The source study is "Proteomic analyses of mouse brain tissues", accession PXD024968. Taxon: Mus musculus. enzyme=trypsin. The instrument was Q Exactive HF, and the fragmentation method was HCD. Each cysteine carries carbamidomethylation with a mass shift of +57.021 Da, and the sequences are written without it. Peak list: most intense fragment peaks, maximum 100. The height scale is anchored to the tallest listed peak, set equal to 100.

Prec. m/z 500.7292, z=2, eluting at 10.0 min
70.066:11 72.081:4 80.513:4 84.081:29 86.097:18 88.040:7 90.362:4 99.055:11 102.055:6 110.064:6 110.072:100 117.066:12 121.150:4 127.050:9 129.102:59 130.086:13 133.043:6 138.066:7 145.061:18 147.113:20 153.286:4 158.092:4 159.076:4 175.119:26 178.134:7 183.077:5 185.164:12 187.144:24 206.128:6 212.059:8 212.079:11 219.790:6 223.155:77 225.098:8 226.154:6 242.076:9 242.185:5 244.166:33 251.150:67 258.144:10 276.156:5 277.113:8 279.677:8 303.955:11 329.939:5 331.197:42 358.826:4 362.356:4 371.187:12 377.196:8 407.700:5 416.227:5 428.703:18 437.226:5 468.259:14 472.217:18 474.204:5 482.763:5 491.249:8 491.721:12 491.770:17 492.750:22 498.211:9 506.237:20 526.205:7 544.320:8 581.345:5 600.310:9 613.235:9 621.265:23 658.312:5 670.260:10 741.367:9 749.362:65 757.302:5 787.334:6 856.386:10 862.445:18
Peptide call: GSDCLHSPK
Reliability: very high
Elemental formula: C40H65N13O15S
Monoisotopic mass: 999.4444 Da
Precursor error: -0.5 ppm
Backbone bonds with an ion: 8 of 8
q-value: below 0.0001
Protein match: Nascent polypeptide-associated complex subunit alpha, muscle-specific form (Naca, P70670)
Residues: 1863-1871
Species: Mus musculus
Observed mass: 999.444 Da
Fragment annotation: 70.066: immonium P, 84.081: immonium K-NH3, 86.097: immonium L/I, 88.040: immonium D, 110.072: immonium H, 117.066: a_2, 127.050: b_2-H2O, 129.102: y_1-H2O, 130.086: y_1-NH3, 133.043: immonium C(cam), 145.061: b_2, 147.113: y_1, 226.154: y_2-H2O, 242.076: b_3-H2O, 244.166: y_2, 331.197: y_3, 371.187: y_6^2, 428.703: y_7^2, 468.259: y_4, 472.217: y_8^2, 491.721: precursor-H2O^2, 498.211: CLHS internal, 526.205: DCLH internal, 581.345: y_5, 670.260: b_6, 741.367: y_6, 757.302: b_7, 856.386: y_7